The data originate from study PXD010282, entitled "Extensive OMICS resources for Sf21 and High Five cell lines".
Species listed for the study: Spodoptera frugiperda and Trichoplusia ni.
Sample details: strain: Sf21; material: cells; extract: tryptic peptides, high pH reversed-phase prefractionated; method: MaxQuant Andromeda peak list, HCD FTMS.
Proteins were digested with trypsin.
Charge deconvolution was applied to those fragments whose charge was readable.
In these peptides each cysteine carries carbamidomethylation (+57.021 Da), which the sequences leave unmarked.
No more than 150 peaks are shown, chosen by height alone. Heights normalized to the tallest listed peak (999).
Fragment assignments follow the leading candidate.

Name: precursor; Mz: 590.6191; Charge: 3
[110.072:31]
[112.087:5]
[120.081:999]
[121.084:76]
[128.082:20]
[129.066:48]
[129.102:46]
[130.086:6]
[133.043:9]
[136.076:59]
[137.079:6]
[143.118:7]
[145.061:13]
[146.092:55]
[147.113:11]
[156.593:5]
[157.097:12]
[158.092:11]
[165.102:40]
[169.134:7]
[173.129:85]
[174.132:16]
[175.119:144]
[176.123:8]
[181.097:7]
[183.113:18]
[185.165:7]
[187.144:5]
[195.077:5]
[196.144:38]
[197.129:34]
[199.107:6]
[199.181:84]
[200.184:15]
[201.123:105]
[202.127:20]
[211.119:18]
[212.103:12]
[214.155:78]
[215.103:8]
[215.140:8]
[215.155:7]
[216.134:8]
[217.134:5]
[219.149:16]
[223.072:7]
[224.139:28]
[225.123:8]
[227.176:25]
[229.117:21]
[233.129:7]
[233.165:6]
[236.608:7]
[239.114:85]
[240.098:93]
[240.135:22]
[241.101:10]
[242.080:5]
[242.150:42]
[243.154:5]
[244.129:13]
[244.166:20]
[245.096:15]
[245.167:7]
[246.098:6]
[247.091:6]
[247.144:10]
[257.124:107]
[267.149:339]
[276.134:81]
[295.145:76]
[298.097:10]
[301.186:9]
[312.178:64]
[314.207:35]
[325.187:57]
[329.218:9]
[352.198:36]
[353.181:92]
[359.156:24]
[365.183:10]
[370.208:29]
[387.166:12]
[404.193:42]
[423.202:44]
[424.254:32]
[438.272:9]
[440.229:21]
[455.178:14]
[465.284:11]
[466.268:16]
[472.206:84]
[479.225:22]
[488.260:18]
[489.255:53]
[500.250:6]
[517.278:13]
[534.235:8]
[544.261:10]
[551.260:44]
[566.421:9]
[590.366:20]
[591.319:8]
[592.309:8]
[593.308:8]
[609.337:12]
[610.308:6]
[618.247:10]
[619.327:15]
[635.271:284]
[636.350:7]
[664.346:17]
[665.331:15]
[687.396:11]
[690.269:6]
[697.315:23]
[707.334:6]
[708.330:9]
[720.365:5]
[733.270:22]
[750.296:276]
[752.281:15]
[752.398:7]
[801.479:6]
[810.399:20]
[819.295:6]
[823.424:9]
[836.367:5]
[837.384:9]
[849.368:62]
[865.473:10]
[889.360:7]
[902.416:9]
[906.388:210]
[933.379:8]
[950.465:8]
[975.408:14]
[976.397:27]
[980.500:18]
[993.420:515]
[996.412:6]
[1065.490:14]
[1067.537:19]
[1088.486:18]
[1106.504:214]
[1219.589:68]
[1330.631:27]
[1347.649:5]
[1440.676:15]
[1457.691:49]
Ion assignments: 175.119: y1+ | 312.178: y2+ | 156.593: y2++ | 472.206: y3+ | 236.608: y3++ | 635.271: y4+ | 750.296: y5+ | 849.368: y6+ | 906.388: y7+ | 993.420: y8+ | 1106.504: y9+ | 1219.589: y10+ | 1347.649: y11+ | 295.145: b2+ | 423.202: b3+ | 551.260: b4+ | 664.346: b5+ | 158.092: y1-NH3+ | 455.178: y3-NH3+ | 618.247: y4-NH3+ | 733.270: y5-NH3+ | 889.360: y7-NH3+ | 975.408: y8-H2O+ | 976.397: y8-NH3+ | 1088.486: y9-H2O+ | 1330.631: y11-NH3+ | 1457.691: y12-H2O+ | 534.235: b4-NH3+ | 267.149: a2+ | 636.350: a5+ | 129.102: int. GV-CO | 145.061: int. SG | 157.097: int. GV | 173.129: int. IS-CO | 183.113: int. IS-H2O | 199.181: int. II-CO | 201.123: int. IS | 214.155: int. QI-CO | 215.103: int. VD | 227.176: int. II | 242.150: int. QI | 244.129: int. SGV | 257.124: int. QQ | 276.134: int. FQ | 298.097: int. CH | 314.207: int. IIS | 359.156: int. SGVD | 370.208: int. QQI | 404.193: int. FQQ | 517.278: int. FQQI | 110.072: immonium H | 112.087: immonium R-NH3 | 120.081: immonium F | 133.043: immonium C(cam) | 136.076: immonium Y | 121.084: immonium F M+1 | 137.079: immonium Y M+1 | 174.132: int. IS-CO M+1 | 176.123: y1+ M+1 | 200.184: int. II-CO M+1 | 202.127: int. IS M+1 | 243.154: int. QI M+1
Top hit: FFQQIISGVDYCHR (0.99)
Theoretical neutral mass: 1768.8355 Da
Intensity explained: 76%
Backbone bonds with an ion: 12 of 13